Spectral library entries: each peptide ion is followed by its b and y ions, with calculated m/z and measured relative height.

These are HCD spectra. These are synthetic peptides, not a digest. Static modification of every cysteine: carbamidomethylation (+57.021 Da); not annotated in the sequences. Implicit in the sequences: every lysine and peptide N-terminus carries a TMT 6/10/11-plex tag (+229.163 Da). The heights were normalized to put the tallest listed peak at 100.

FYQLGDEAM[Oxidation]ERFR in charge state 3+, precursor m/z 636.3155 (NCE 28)
[175.119, 18.99] "y(1)"
[239.648, 37.99] "y(3)²⁺"
[304.169, 5.00] "y(4)²⁺"
[322.187, 7.00] "y(2)"
[377.239, 9.00] "b(1)"
[413.205, 26.00] "y(6)²⁺"
[477.727, 100.00] "y(7)²⁺"
[535.240, 3.00] "y(8)²⁺"
[540.302, 10.00] "b(2)"
[563.751, 3.00] "y(9)²⁺"
[668.361, 28.00] "b(3)"
[765.854, 6.00] "y(12)²⁺"
[781.445, 8.00] "b(4)"
[793.380, 5.00] "b(11)²⁺"
[838.466, 4.00] "b(5)"
[866.914, 5.00] "b(12)²⁺"
[953.493, 33.01] "b(6)"
[1082.536, 10.00] "b(7)"
[1153.573, 3.00] "b(8)"

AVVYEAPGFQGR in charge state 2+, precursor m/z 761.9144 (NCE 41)
[175.119, 28.00] "y(1)"
[232.140, 10.00] "y(2)"
[301.207, 100.00] "b(1)"
[331.174, 2.00] "y(6)²⁺"
[360.199, 7.00] "y(3)"
[400.276, 81.01] "b(2)"
[431.214, 4.00] "y(8)²⁺"
[499.344, 58.98] "b(3)"
[507.267, 5.00] "y(4)"
[562.280, 2.00] "y(10)²⁺"
[564.289, 5.00] "y(5)"
[661.342, 33.01] "y(6)"
[662.407, 30.00] "b(4)"
[732.379, 47.00] "y(7)"
[791.450, 48.00] "b(5)"
[861.421, 11.00] "y(8)"
[862.487, 23.00] "b(6)"
[1016.561, 5.00] "b(8)"
[1024.485, 20.00] "y(9)"
[1123.553, 18.01] "y(10)"
[1222.621, 13.00] "y(11)"

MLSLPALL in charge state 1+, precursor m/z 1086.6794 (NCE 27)
[361.211, 8.00] "b(1)"
[413.276, 7.00] "y(4)"
[474.295, 12.00] "b(2)"
[561.327, 34.01] "b(3)"
[674.411, 100.00] "b(4)"
[771.464, 5.00] "b(5)"
[842.501, 27.00] "b(6)"
[955.585, 39.99] "b(7)"